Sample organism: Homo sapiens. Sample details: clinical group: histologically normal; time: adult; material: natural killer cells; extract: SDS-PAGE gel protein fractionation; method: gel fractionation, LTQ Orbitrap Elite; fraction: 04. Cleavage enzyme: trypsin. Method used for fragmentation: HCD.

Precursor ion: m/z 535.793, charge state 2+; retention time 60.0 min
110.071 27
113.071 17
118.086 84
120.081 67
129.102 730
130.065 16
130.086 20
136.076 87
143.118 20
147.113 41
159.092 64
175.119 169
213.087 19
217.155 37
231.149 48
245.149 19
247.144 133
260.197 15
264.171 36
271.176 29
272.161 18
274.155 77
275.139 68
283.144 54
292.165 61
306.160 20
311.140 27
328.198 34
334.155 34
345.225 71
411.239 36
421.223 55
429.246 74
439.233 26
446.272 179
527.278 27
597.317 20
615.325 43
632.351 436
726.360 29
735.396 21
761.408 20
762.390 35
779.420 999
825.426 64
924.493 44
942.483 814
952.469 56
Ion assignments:
- 120.081: F immonium
- 136.076: Y immonium
- 159.092: W immonium
- 175.119: y1
- 264.171: a2
- 271.176: y2-NH3
- 272.161: internal-TGL
- 274.155: b2-H2O
- 275.139: b2-NH3
- 283.144: internal-YF-CO
- 292.165: b2
- 306.160: internal-FW-CO
- 311.140: internal-YF
- 328.198: y3-NH3
- 334.155: internal-FW
- 345.225: y3
- 411.239: a3
- 421.223: b3-H2O
- 429.246: y4-NH3
- 439.233: b3
- 446.272: y4
- 527.278: parent-NH3(2+)
- 615.325: y5-NH3
- 632.351: y5
- 726.360: b5
- 761.408: y6-H2O
- 762.390: y6-NH3
- 779.420: y6
- 942.483: y7
Peptide matches: {"KYFWTGLR": "99%"}
Mods: none
Chemical formula: C53H75N13O11
Monoisotopic mass: 1069.5709 Da
Intensity explained: 72%
From protein: Lymphocyte antigen 75 (LY75, O60449)
Residues: 554-561
Organism: Homo sapiens
Neutral mass: 1069.571 Da
Order not shown by the fragments: G6-L7